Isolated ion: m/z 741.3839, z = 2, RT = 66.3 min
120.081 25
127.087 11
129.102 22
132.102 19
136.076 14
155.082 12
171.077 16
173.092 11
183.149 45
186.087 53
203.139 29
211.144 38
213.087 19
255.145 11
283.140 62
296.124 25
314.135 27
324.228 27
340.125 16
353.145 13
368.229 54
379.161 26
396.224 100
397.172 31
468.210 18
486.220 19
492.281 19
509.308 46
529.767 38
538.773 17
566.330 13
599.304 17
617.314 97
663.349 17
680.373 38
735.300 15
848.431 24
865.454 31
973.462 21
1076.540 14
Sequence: ANPIIGNGGAPDTTAL
Reliability: firm, 99%
Could also be: n/a
Chemical formula: C63H104N18O23
Mass error: +0.7 ppm
Share of listed intensity explained: 76%
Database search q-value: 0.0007
Species: Homo sapiens
Order not shown by the fragments: A1-N2, G8-A10, P11-T14
Assignments:
b4: 396.224
y6: 617.314
b3: 283.140
a4: 368.229
b2: 186.087
b5: 509.308
internal PI-CO: 183.149
b7: 680.373
internal PI: 211.144
b10: 865.454
y2: 203.139
internal PII: 324.228
internal PDT: 314.135
internal PDT-H2O: 296.124
b10-NH3: 848.431
y11: 973.462
internal PDTTA: 486.220
b5-NH3: 492.281
y1: 132.102
internal PD: 213.087
y6-H2O: 599.304
b7-NH3: 663.349
b6: 566.330
internal TA-H2O: 155.082
internal TA: 173.092
a3: 255.145

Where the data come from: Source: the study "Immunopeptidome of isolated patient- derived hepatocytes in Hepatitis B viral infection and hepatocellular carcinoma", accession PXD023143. This sample is of Homo sapiens origin. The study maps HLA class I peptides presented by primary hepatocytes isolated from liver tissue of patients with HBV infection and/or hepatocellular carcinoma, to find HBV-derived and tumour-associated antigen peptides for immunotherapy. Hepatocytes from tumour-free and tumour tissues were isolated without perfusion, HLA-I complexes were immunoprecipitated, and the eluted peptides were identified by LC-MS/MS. Experimental condition: extract: HLA-I bound peptides (immunoprecipitation). The spectra come from peptides that were not subjected to protease digestion. Which instrument and fragmentation? Orbitrap Fusion Lumos and HCD.